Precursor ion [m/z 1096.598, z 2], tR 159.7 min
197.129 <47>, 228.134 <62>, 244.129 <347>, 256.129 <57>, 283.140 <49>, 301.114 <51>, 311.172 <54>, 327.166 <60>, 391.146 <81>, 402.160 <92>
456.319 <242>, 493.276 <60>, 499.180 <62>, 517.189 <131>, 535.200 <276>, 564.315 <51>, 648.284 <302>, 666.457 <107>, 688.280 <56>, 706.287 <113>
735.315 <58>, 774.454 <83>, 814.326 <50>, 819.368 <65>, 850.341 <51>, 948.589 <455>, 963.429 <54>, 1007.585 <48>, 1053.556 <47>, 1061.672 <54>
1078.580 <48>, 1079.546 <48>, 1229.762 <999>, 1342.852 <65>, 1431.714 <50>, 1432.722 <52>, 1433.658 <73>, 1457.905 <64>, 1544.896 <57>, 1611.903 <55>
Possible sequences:
- [Carbamyl]-TSSTDLSDIPALPANPIPVIK [highly likely, 90%]
Modified residues: carbamylation on the N-terminus
Intensity explained: 69%
Backbone bonds with an ion: 9 of 20
Protein match: Poly(A) polymerase alpha (PAPOLA, P51003)
Precursor neutral mass: 2191.181 Da
Peak identities: y4 at 456.319 | y6 at 666.457 | y9 at 948.589 | y10 at 1061.672 | y12 at 1229.762 | y13 at 1342.852 | y15 at 1544.896 | b5 at 535.200 | b6 at 648.284 | b7 at 735.315 | b8 at 850.341 | b9 at 963.429 | b3-H2O at 301.114 | b4-H2O at 402.160 | b5-H2O at 517.189 | int PV at 197.129 | int PAN at 283.140 | int SSTD at 391.146 | int PANPI at 493.276 | int PALPAN at 564.315

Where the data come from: Sample from Homo sapiens. Sample conditions: run type: fraction series; material: cell lysate tryptic digest; method: 2D SCX-RP UHPLC-MS/MS, long gradients; fraction: SCX flow-through. Enzyme: trypsin. MS2 fragmentation method: HCD.